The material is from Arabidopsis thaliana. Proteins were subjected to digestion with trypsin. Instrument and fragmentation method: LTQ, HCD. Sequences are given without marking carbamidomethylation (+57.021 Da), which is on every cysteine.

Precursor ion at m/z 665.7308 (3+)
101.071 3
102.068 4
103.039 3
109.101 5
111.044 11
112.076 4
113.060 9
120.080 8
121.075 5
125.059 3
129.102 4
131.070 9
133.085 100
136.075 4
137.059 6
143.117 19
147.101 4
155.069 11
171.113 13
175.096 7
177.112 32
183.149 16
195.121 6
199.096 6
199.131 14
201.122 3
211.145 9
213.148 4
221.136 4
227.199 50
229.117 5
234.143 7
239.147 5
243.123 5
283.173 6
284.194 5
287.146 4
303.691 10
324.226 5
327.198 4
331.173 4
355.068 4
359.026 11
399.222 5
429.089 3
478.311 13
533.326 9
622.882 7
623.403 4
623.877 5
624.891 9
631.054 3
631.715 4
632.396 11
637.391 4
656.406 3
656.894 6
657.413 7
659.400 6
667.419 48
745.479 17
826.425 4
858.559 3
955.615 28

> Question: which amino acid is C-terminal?
Lysine (K)

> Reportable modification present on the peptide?
No, none to report.

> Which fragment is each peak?
y2+	234.143
y5+	533.326
y6+	632.396
y7+	745.479
y8+	858.559
y9+	955.615
y9++	478.311
b2+	171.113
b3+	284.194
b4+	399.222
b8+	826.425
y1-H2O+	129.102
a2+	143.117
int. PIL	324.226
imm. Q	101.071

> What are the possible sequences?
GLLDLEGQLTPILVSLVSK
Confidence: 99%
Other contenders: none

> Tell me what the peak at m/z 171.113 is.
The m/z 171.113 peak is b2+, meaning the first 2 residues (GL), charge 1+.

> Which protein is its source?
Inositol hexakisphosphate and diphosphoinositol-pentakisphosphate kinase VIP1 (VIP1, F4J8C6), residues 561 to 579; number of other genes with the same peptide: 7.

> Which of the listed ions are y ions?
y2, y5, y6, y7, y8 and y9.

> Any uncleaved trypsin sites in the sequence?
None.